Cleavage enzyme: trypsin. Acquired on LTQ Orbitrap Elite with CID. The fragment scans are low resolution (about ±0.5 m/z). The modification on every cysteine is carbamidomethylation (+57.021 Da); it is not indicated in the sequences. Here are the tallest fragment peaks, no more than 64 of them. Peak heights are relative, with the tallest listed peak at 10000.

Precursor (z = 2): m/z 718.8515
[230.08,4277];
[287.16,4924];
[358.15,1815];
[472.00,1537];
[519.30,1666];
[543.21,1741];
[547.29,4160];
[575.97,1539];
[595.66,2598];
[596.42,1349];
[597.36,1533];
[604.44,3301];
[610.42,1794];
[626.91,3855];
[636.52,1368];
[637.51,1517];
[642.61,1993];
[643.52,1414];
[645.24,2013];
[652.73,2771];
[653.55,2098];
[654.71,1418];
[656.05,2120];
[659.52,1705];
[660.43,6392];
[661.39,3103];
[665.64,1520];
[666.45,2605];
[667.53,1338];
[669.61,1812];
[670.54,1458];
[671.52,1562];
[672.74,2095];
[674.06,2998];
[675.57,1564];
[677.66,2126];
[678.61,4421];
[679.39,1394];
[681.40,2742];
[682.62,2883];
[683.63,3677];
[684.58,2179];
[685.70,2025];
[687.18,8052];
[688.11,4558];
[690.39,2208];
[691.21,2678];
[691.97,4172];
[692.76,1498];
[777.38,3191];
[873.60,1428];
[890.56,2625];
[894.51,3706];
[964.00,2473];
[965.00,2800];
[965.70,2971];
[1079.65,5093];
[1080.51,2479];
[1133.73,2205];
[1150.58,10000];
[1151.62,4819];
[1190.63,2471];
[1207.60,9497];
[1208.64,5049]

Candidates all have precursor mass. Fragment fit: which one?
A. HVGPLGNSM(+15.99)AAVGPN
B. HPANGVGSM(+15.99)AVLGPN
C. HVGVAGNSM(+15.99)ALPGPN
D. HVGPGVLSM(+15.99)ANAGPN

Option: D; peptide: HVGPGVLSM(+15.99)ANAGPN. In terms of matched b and y ions, the counts are 8 for A, 8 for B, 7 for C and 18 for D.

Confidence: 0.99
Marked peaks:
y2: 230.08
y3: 287.16
y4: 358.15
a6: 519.30
y6: 543.21
b6: 547.29
b12²⁺: 575.97
b13²⁺: 604.44
b7: 660.43
b7 13C: 661.39
y7: 690.39
y8: 777.38
y9: 890.56
b9: 894.51
b11: 1079.65
b11 13C: 1080.51
b12: 1150.58
b12 13C: 1151.62
b13-NH3: 1190.63
b13: 1207.60
b13 13C: 1208.64